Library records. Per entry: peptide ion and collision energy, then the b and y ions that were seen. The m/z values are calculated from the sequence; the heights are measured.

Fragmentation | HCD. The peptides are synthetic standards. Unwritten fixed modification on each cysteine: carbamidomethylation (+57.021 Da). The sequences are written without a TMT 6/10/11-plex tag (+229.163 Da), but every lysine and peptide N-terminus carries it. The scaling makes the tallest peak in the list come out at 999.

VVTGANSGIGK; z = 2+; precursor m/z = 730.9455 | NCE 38
[329.2386,999] b1
[376.2757,500] y1
[428.3070,539] b2
[433.2972,559] y2
[529.3547,260] b3
[546.3813,80] y3
[586.3762,200] b4
[603.4027,200] y4
[657.4133,180] b5
[690.4348,190] y5
[771.4562,130] b6
[804.4777,230] y6
[858.4882,100] b7
[875.5148,120] y7
[915.5097,190] b8
[932.5363,360] y8
[1028.5938,100] b9
[1033.5840,400] y9
[1085.6152,100] b10
[1132.6523,430] y10

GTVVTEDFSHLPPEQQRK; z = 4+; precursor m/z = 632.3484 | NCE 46
[287.1917,90] b1
[376.2757,470] y1
[388.2393,470] b2
[394.7506,90] y4^2
[487.3078,739] b3
[507.7983,320] y6^2
[556.3247,999] y7^2
[586.3762,579] b4
[612.8668,120] y8^2
[687.4238,180] b5
[788.4940,100] y4
[798.4464,30] y11^2
[816.4664,50] b6
[931.4934,400] b7
[1014.5894,90] y6
[1078.5618,70] b8
[1111.6421,170] y7
[1165.5939,50] b9

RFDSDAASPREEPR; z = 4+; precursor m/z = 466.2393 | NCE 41
[175.1190,440] y1
[193.6393,70] b1^2
[267.1735,20] b2^2
[272.1717,999] y2
[324.6870,549] b3^2
[368.2030,20] b4^2
[386.2713,20] b1
[392.2090,60] y6^2
[401.2143,40] y3
[425.7165,669] b5^2
[435.7250,60] y7^2
[444.9001,100] b10^3
[461.2350,250] b6^2
[471.2436,100] y8^2
[487.9143,20] b11^3
[496.7536,190] b7^2
[506.7621,230] y9^2
[530.2569,120] y4
[530.9285,110] b12^3
[540.2696,120] b8^2
[563.2794,20] b13^3
[564.2756,60] y10^2
[607.7916,100] y11^2
[665.3051,20] y12^2
[850.4257,20] b5
[921.4628,20] b6
[992.4999,20] b7

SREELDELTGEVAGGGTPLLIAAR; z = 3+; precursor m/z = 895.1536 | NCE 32
[175.1190,40] y1
[246.1561,20] y2
[317.1932,60] y3
[366.1979,20] b4^2
[377.2527,50] y7^2
[422.7399,10] b5^2
[430.2773,50] y4
[480.2534,290] b6^2
[543.3613,40] y5
[544.7747,140] b7^2
[601.3167,120] b8^2
[651.8406,130] b9^2
[656.4454,20] y6
[680.3513,140] b10^2
[731.3885,130] b4
[744.8726,999] b11^2
[753.4981,230] y7
[794.4068,490] b12^2
[829.9254,320] b13^2
[854.5458,30] y8
[858.4361,100] b14^2
[886.9468,50] b15^2
[911.5673,70] y9
[915.4576,50] b16^2
[959.4995,40] b6
[965.9814,70] b17^2
[968.5887,120] y10
[1025.6102,400] y11
[1071.0498,20] b19^2
[1088.5421,40] b7
[1096.6473,370] y12
[1127.5918,10] b20^2
[1195.7157,90] y13
[1201.6262,30] b8
[1302.6738,20] b9
[1324.7583,20] y14
[1359.6953,10] b10
[1381.7798,40] y15
[1482.8275,20] y16
[1488.7379,60] b11
[1587.8064,10] b12
[1724.9541,10] y18

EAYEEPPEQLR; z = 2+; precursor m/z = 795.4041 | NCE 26
[175.1190,140] y1
[288.2030,20] y2
[359.2128,220] b1
[416.2616,160] y3
[430.2499,150] b2
[593.3132,110] b3
[642.3569,20] y5
[722.3558,330] b4
[739.4097,959] y6
[851.3984,999] b5
[868.4523,170] y7
[948.4512,50] b6
[997.4949,110] y8
[1160.5582,130] y9
[1174.5465,130] b8
[1231.5953,200] y10
[1302.6051,60] b9
[1415.6892,60] b10